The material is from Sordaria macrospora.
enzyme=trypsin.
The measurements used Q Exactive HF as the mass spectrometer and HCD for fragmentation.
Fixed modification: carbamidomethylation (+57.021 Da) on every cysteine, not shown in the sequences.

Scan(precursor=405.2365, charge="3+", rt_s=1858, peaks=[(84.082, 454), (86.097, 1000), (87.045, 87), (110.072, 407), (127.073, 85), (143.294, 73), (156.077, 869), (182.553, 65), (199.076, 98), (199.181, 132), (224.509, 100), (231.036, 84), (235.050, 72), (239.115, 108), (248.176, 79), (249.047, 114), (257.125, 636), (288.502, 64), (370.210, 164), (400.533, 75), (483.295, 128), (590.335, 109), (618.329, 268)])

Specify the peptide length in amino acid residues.
11 residues.

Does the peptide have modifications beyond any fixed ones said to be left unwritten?
No, none.

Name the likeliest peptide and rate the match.
KFEGGVIIITH, probability 0.99

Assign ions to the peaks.
84.082 is imm(K-NH3) | 86.097 is imm(L/I) | 110.072 is imm(H) | 156.077 is y_1 | 239.115 is y_2-H2O | 248.176 is a_2 | 257.125 is y_2 | 370.210 is y_3 | 483.295 is y_4 | 590.335 is a_6 | 618.329 is b_6

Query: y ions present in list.
y1, y2, y3 and y4.

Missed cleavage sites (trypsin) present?
Cleavage did not occur after K1; the total is 1.